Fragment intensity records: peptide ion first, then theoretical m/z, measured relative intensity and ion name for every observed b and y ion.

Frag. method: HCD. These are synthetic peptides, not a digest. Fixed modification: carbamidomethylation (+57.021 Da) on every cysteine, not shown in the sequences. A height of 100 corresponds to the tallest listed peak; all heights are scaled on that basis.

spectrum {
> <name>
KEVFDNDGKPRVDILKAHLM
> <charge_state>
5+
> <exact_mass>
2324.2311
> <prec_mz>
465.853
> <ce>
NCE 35
            MZ  rel. int. [%]     annotation
--------------------------------------------
      150.0583             72             y1
      258.1448             26             b2
      263.1424             28             y2
      300.1703              5          y5 2+
      356.7124              5          y6 2+
      357.2133            100             b3
      400.2013             18             y3
      413.2544             10          y7 2+
      431.5884             23         y11 3+
      471.2384             21             y4
      474.2867              5         y12 3+
      493.2939             26         y13 3+
      500.9196             15         b13 3+
      504.2816             33             b4
      520.3021             10          y9 2+
      531.6362             28         y14 3+
      569.6505             18         y15 3+
      599.3334             23             y5
      607.9929             13         y16 3+
      619.3086             28             b5
      646.8790             80         y11 2+
      657.0156              5         y17 3+
      710.9265              3         y12 2+
      712.4174              8             y6
      739.4372             13         y13 2+
      750.8757              5         b13 2+
      796.9507             10         y14 2+
      853.9722              3         y15 2+
}

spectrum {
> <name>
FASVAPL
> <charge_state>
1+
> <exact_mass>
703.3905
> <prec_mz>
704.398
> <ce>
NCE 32
            MZ  rel. int. [%]     annotation
--------------------------------------------
      219.1128             20             b2
      229.1547            100             y2
      300.1918             31             y3
      306.1448             18             b3
      405.2133              9             b4
      476.2504              7             b5
}

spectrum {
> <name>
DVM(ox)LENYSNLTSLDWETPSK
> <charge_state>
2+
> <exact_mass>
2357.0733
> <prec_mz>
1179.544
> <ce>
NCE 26
            MZ  rel. int. [%]     annotation
--------------------------------------------
      147.1128              8             y1
      215.1026              7             b2
      234.1448              5             y2
      331.1976             94             y3
      362.1380            100             b3
      432.2453             57             y4
      475.2221             29             b4
      561.2878             14             y5
      604.2647             31             b5
      718.3076             14             b6
      747.3672             29             y6
      862.3941             35             y7
      881.3710             43             b7
      968.4030              5             b8
      975.4782             12             y8
     1062.5103             43             y9
     1163.5579             58            y10
     1195.5299             28            b10
     1276.6420             19            y11
     1390.6849             22            y12
     1477.7169             68            y13
     1640.7803             23            y14
     1754.8231             40            y15
     1883.8657             13            y16
}

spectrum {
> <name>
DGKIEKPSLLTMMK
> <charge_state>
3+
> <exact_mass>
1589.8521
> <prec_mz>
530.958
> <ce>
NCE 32
            MZ  rel. int. [%]     annotation
--------------------------------------------
      147.1128             88             y1
      173.0557              9             b2
      205.1005              7          y3 2+
      278.1533             48             y2
      301.1506             39             b3
      312.1664              3          y5 2+
      336.1898              3          b6 2+
      384.7162             13          b7 2+
      409.1938             25             y3
      414.2347             61             b4
      460.7508             92          y8 2+
      484.7742              9          b9 2+
      510.2415             63             y4
      524.7983             37          y9 2+
      541.3162              5         b10 2+
      543.2773             67             b5
      589.3196             15         y10 2+
      591.8401             20         b11 2+
      623.3255             60             y5
      645.8616             61         y11 2+
      657.3603             13         b12 2+
      671.3723             21             b6
      709.9091             12         y12 2+
      722.8806              3         b13 2+
      736.4096             37             y6
      738.4199             11         y13 2+
      823.4416             56             y7
      855.4570              4             b8
      920.4944            100             y8
      968.5411              7             b9
     1048.5894              8             y9
     1081.6252              4            b10
     1177.6320              4            y10
     1182.6729              5            b11
     1313.7134              5            b12
}

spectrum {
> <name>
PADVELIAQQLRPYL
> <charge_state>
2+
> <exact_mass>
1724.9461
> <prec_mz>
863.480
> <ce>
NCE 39
            MZ  rel. int. [%]     annotation
--------------------------------------------
      169.0972             17             b2
      284.1241            100             b3
      295.1652              4             y2
      383.1925             17             b4
      392.2180              9             y3
      512.2351             22             b5
      548.3191              8             y4
      625.3192              9             b6
      661.4032              6             y5
      738.4033              1             b7
      789.4617              6             y6
      917.5203             10             y7
      988.5574             39             y8
     1101.6415             26             y9
     1214.7256             18            y10
     1334.7427              1            b12
     1343.7682             17            y11
     1442.8365              5            y12
     1557.8635              6            y13
     1628.9006              4            y14
}

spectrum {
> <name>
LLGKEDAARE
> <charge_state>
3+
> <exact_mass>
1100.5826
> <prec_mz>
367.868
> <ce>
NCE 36
            MZ  rel. int. [%]     annotation
--------------------------------------------
      148.0604              7             y1
      227.1754              2             b2
      304.1616              4             y2
      375.1987             12             y3
      409.7038             14          y7 2+
      438.2145             14          y8 2+
      446.2358             64             y4
      494.7565              5          y9 2+
      561.2627             68             y5
      690.3053            100             y6
      818.4003              5             y7
      875.4218             14             y8
}

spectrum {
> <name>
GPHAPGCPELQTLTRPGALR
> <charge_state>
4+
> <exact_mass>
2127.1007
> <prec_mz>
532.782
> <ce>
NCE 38
            MZ  rel. int. [%]     annotation
--------------------------------------------
      155.0815              4             b2
      175.1190             34             y1
      230.6188              4          b5 2+
      257.1608              1          y5 2+
      259.1295              3          b6 2+
      288.2030              2             y2
      292.1404             17             b3
      339.1448             10          b7 2+
      363.1775             43             b4
      385.7352              9          y7 2+
      387.6712              6          b8 2+
      442.2773             15          y8 2+
      452.1925              2          b9 2+
      460.2303              7             b5
      484.6158              8         y13 3+
      492.8011             48          y9 2+
      513.3143             36             y5
      517.2518             17             b6
      556.8304             76         y10 2+
      613.3724            100         y11 2+
      677.2824             32             b7
      677.8937             42         y12 2+
      726.4201             75         y13 2+
      903.3777              9             b9
}

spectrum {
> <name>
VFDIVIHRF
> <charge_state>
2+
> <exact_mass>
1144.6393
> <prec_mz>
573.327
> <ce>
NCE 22
            MZ  rel. int. [%]     annotation
--------------------------------------------
      166.0863            100             y1
      247.1441             32             b2
      322.1874             14             y2
      362.1711             42             b3
      392.7451             11          y6 2+
      450.2585             33          y7 2+
      459.2463             32             y3
      475.2551             30             b4
      523.7927             30          y8 2+
      572.3303             63             y4
      574.3235             17             b5
      671.3987             65             y5
      784.4828             21             y6
      824.4665              9             b7
      899.5098             77             y7
}

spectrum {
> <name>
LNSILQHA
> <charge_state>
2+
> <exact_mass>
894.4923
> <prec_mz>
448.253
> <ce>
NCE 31
            MZ  rel. int. [%]     annotation
--------------------------------------------
      227.1139            100             y2
      228.1343             26             b2
      315.1663             19             b3
      355.1725             16             y3
      468.2565             46             y4
      581.3406             18             y5
      668.3726             31             y6
      782.4155             18             y7
}

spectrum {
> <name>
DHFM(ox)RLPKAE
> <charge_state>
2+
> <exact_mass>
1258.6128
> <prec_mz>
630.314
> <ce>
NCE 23
            MZ  rel. int. [%]     annotation
--------------------------------------------
      148.0604             15             y1
      219.0975              6             y2
      253.0931             31             b2
      347.1925              5             y3
      400.1616              8             b3
      408.6947              3          b6 2+
      444.2453             26             y4
      521.2686             68          b8 2+
      547.1970              3             b4
      556.7871             74          b9 2+
      572.8002            100          y9 2+
      703.2980              5             b5
      713.4304              5             y6
      816.3821             23             b6
      860.4658              9             y7
     1007.5342             20             y8
     1112.5670              8             b9
}

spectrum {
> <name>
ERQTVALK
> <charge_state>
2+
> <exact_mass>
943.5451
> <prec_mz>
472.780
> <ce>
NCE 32
            MZ  rel. int. [%]     annotation
--------------------------------------------
      147.1128             58             y1
      260.1969             21             y2
      286.1510              3             b2
      307.6665              4          b5 2+
      331.2340             10             y3
      343.1850              7          b6 2+
      408.2585             13          y7 2+
      515.2573             11             b4
      614.3256             21             b5
      685.3628            100             b6
      798.4468             57             b7
}